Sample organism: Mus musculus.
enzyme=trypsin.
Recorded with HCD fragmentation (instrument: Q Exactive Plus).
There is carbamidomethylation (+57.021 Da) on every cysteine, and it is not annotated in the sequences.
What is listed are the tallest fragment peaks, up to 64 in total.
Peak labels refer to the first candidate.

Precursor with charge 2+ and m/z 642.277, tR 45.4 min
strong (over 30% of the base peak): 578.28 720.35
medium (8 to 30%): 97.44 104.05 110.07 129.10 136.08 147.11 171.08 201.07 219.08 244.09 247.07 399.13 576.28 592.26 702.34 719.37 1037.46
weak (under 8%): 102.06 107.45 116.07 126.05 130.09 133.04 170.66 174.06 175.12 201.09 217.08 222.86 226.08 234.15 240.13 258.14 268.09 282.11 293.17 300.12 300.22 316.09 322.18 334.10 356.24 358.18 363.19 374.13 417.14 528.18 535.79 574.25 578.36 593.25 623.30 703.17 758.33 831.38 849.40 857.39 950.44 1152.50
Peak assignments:
y1	147.11
y3	363.19
y5	623.30
y6	720.35
y7	849.40
y8	950.44
y9	1037.46
y10	1152.50
b2	247.07
b3	334.10
y1-18	129.10
y1-17	130.09
y2-18	258.14
y6-18	702.34
y7-18	831.38
b3-18	316.09
b4-18	417.14
a2	219.08
int SQ(deam)	217.08
int PPY	358.18
int PPYSQ(deam)	574.25
immonium E	102.06
immonium M	104.05
immonium Y	136.08
Best candidate: MDSTEPPYSQ(deam)K (confidence 98%)
Calculated mass: 1282.5387 Da; Share of listed intensity explained: 57%; Bonds covered: 8 of 10; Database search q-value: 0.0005; Species: Mus musculus